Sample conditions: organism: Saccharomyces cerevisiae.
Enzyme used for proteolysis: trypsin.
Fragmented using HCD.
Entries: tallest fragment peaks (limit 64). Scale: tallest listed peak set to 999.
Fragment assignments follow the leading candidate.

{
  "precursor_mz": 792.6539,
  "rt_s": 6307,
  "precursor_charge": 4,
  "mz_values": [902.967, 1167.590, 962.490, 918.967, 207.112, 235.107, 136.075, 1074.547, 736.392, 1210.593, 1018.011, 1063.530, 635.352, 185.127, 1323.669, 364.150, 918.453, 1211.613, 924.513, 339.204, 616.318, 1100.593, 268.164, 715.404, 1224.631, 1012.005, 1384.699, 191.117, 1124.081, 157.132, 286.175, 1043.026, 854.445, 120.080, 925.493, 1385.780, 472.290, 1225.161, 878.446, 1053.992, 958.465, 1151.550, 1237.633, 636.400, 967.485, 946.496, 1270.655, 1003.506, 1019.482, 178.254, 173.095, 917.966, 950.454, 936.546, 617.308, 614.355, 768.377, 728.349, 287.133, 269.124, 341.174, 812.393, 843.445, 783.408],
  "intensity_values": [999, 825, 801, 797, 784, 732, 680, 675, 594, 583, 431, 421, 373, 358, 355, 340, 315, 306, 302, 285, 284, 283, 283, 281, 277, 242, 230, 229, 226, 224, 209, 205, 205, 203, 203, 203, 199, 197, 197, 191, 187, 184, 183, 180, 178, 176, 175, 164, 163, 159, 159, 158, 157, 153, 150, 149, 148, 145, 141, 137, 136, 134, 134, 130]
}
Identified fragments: 715.40 (y6); 1100.59 (y10); 854.45 (y14++); 902.97 (y15++ +P); 967.49 (y16++ +E); 1018.01 (y17++ +T); 1074.55 (y18++ +L); 1124.08 (y19++ +V); 1167.59 (y20++ +S); 235.11 (b2 +YA); 364.15 (b3 +E); 958.47 (y16-H2O++); 1053.99 (b20-H2O++); 207.11 (a2); 287.13 (int. AGAS); 120.08 (immonium F); 136.08 (immonium Y)
Likeliest peptide: YAEAGASAISVLTEPHWFHGSLQDLVNVR
Estimated probability: 90%
Other possibilities: -
Modified residues: none | Formula: C143H215N39O43 | Calculated monoisotopic mass: 3166.5836 Da | Error: +0.9 ppm | Intensity explained: 38% | Bond coverage: 11 of 28 | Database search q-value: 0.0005 | Precursor neutral mass: 3166.586 Da | Order taken from the database: Y1-A2, A4-I9, H16-H19, G20-Q23, D24-R29